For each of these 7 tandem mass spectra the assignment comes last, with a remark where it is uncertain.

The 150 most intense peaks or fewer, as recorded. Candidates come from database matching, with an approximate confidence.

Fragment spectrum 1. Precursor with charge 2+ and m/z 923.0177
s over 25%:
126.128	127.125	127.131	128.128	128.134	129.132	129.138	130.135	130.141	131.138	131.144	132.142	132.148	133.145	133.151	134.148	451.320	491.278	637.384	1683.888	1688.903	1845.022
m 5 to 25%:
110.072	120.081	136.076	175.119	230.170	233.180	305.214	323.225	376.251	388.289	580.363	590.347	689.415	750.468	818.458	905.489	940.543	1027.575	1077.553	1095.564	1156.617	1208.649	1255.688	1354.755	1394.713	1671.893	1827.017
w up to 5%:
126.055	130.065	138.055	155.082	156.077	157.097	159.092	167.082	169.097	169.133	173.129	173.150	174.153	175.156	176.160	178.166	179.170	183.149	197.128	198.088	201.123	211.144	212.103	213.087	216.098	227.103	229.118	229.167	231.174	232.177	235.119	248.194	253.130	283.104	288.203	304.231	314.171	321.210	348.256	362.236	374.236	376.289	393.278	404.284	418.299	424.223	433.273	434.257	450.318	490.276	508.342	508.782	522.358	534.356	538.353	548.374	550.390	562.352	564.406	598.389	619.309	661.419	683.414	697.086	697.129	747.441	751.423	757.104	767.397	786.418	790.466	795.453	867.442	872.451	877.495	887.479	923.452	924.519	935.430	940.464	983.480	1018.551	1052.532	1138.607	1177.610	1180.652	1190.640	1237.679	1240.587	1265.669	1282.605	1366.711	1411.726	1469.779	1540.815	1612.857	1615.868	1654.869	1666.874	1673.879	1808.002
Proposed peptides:
#1 (tmtpro)-DLGM(ox)GTSLIEGK(tmtpro) [0.60]
Assigned peaks:
126.128 reporter ion
127.125 reporter ion
127.131 reporter ion
128.128 reporter ion
128.134 reporter ion
129.132 reporter ion
129.138 reporter ion
130.135 reporter ion
130.141 reporter ion
131.138 reporter ion
131.144 reporter ion
132.142 reporter ion
132.148 reporter ion
133.145 reporter ion
133.151 reporter ion
134.148 reporter ion
305.214 whole tag
451.320 y1
508.342 y2
562.352 a3
590.347 b3
637.384 y3
750.468 y4
1077.553 b8-H2O
1095.564 b8
1180.652 a9
1190.640 b9-H2O
1208.649 b9
1237.679 y9-H2O
1255.688 y9
1366.711 a11
1394.713 b11
1845.022 prec

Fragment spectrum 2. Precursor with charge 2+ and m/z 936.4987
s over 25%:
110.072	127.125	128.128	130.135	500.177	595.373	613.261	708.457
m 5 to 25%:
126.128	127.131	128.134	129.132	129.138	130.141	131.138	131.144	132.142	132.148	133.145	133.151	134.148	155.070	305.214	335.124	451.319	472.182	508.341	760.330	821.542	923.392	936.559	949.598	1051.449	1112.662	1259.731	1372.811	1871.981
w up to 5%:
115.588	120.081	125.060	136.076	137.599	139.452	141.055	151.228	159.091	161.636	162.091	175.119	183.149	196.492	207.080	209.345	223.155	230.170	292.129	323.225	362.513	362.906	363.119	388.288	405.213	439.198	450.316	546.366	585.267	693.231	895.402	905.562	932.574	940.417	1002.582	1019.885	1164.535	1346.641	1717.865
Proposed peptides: unknown

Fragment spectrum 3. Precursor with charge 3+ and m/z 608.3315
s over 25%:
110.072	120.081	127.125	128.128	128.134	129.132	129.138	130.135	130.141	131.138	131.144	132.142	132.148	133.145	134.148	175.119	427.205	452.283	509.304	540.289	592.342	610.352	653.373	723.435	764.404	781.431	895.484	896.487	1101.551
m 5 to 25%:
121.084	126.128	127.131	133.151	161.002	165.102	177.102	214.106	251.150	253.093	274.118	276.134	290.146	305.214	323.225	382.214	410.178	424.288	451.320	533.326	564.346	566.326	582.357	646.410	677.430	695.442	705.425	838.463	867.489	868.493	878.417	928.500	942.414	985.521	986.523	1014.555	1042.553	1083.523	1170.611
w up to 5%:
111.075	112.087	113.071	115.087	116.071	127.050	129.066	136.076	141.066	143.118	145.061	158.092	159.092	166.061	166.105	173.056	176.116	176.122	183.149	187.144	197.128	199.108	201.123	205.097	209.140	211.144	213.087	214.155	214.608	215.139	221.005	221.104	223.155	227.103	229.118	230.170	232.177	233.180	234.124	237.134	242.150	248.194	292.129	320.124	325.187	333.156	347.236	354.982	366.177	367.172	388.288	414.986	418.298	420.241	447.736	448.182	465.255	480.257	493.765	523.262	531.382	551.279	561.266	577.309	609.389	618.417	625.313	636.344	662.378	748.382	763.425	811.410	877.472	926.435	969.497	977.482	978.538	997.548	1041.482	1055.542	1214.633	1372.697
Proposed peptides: no confident match

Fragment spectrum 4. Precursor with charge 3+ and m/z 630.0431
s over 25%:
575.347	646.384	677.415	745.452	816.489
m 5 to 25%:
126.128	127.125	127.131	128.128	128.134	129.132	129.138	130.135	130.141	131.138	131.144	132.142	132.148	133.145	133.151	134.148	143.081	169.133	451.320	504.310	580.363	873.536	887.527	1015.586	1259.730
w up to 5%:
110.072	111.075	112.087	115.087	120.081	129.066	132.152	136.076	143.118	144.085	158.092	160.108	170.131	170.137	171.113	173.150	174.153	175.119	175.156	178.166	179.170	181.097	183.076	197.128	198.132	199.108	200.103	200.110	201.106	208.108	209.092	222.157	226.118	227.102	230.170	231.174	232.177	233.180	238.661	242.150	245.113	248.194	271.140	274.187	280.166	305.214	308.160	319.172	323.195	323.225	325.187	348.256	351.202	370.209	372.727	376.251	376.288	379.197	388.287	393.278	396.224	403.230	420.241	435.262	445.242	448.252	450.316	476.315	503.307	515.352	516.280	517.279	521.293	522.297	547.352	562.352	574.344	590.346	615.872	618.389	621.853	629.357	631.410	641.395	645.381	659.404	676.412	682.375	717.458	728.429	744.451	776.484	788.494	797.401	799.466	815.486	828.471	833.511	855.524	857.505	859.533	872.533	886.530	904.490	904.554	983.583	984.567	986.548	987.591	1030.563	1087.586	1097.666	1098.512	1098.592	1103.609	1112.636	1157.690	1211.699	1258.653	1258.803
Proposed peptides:
#1 (tmtpro)-C(cam)VPLLQPVPEK(tmtpro) [0.85]
Mods: a TMTpro tag on the N-terminus, carbamidomethylation on C1 and a TMTpro tag on K11
Taxon: Python bivittatus
Assigned peaks:
126.128 reporter ion
127.125 reporter ion
127.131 reporter ion
128.128 reporter ion
128.134 reporter ion
129.132 reporter ion
129.138 reporter ion
130.135 reporter ion
130.141 reporter ion
131.138 reporter ion
131.144 reporter ion
132.142 reporter ion
132.148 reporter ion
132.152 reporter ion
133.145 reporter ion
133.151 reporter ion
134.148 reporter ion
305.214 whole tag
325.187 internal-QPV
451.320 y1
562.352 y2-H2O
580.363 y2
659.404 y3-H2O
677.415 y3
776.484 y4
855.524 y5-H2O
873.536 y5
887.527 b5
983.583 y6-H2O
984.567 y6-NH3
987.591 a6
1015.586 b6
1112.636 b7

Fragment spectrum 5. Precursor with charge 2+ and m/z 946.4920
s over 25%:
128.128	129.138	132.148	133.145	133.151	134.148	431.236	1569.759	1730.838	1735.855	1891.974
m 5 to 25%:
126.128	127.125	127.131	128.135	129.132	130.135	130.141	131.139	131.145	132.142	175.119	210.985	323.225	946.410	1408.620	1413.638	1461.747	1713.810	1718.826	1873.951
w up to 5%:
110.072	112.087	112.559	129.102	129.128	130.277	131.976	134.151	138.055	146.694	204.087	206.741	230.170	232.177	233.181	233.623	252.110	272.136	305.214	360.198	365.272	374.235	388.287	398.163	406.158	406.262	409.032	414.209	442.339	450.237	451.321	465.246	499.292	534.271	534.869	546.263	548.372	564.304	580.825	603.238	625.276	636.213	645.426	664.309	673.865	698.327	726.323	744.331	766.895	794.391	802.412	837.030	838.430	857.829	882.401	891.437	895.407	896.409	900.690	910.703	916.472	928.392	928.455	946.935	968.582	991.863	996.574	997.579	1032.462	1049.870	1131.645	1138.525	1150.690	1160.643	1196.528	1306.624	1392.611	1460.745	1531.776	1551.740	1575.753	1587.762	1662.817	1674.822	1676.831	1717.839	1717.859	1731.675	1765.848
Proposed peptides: no reliable match

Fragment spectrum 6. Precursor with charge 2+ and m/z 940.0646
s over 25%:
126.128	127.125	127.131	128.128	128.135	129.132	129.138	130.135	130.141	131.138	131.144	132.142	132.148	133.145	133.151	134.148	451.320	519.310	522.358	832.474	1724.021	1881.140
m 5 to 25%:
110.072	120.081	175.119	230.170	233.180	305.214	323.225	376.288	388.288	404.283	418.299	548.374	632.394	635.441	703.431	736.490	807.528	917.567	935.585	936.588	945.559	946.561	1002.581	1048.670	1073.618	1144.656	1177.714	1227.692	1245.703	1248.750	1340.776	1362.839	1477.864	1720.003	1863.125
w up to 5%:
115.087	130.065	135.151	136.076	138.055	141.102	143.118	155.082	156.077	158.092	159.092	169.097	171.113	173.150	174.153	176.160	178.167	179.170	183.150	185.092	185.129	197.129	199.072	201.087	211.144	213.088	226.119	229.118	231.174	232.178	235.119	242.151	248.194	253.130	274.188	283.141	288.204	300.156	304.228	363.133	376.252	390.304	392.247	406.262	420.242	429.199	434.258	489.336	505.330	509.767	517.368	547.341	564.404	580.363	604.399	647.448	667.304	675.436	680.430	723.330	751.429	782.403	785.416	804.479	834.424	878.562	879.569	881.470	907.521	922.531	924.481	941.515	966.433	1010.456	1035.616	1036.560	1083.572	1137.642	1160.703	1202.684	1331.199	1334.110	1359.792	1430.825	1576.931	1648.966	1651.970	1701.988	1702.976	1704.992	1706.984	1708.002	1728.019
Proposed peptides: no peptide assigned

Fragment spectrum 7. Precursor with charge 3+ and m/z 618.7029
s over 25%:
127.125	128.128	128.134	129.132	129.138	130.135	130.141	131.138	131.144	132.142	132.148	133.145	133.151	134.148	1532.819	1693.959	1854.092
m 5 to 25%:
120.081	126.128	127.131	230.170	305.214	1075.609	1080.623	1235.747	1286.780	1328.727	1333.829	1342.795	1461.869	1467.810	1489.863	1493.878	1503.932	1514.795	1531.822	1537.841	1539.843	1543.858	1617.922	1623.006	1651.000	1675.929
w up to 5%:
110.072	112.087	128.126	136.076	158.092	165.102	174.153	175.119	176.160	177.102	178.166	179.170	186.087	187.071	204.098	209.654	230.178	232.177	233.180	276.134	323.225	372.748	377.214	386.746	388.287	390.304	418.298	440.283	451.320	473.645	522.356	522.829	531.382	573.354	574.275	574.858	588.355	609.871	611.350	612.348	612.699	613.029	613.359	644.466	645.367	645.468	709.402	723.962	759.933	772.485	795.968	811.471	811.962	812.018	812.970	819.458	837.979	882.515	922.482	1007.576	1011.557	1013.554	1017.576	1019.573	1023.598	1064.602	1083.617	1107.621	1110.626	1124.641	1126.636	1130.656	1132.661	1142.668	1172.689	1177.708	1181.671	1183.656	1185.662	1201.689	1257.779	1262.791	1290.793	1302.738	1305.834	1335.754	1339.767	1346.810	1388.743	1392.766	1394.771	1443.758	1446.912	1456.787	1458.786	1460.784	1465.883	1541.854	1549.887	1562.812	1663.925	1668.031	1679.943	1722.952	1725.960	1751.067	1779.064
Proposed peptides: no peptide assigned

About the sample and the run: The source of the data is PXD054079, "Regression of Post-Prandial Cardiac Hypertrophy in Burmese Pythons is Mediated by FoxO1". Sample origin: Python bivittatus. Digest: trypsin. Mass spectrometer used: Q Exactive HF-X. Fragment m/z values are singly charged equivalents where a charge could be assigned, and as recorded otherwise.